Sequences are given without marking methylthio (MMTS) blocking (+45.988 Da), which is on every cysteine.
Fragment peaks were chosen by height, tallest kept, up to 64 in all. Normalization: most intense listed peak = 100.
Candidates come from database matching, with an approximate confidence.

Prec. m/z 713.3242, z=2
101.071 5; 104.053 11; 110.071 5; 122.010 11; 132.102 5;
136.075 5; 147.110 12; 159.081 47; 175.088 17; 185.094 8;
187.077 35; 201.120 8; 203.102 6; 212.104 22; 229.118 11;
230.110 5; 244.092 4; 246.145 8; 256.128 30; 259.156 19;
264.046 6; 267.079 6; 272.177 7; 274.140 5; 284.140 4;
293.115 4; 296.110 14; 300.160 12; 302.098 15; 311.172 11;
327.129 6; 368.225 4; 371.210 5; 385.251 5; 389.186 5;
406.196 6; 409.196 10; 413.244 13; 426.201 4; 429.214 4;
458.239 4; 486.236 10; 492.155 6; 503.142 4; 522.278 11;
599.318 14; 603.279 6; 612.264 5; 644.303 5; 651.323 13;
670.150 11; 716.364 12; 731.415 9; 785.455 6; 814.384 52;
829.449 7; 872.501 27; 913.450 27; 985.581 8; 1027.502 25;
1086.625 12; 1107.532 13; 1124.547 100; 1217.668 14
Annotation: 296.110 y2; 409.196 y3; 522.278 y4; 651.323 y5; 814.384 y6; 913.450 y7; 1027.502 y8; 1124.547 y9; 302.098 b3; 612.264 b6; 1107.532 y9-NH3; 311.172 internal PNV; 327.129 internal DPN; 406.196 internal YEL; 426.201 internal DPNV; 603.279 internal PNVYE; 716.364 internal PNVYEL; 136.075 Y immonium
Best hit: DADPNVYELLCK
How sure: 0.99
Elemental formula: C61H96N14O21S2 | Theoretical neutral mass: 1424.6316 Da | Mass error: +1.6 ppm | Share of listed intensity explained: 41% | Bond coverage: 8 of 11 | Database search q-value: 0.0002 | Neutral mass: 1424.634 Da | Residues the ladder does not order: D1-D3, C11-K12

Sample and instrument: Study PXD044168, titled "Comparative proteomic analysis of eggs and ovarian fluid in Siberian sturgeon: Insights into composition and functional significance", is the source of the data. The sample was sourced from Acipenser baerii. Digestion protease: trypsin. MS instrument: Orbitrap Exploris 480.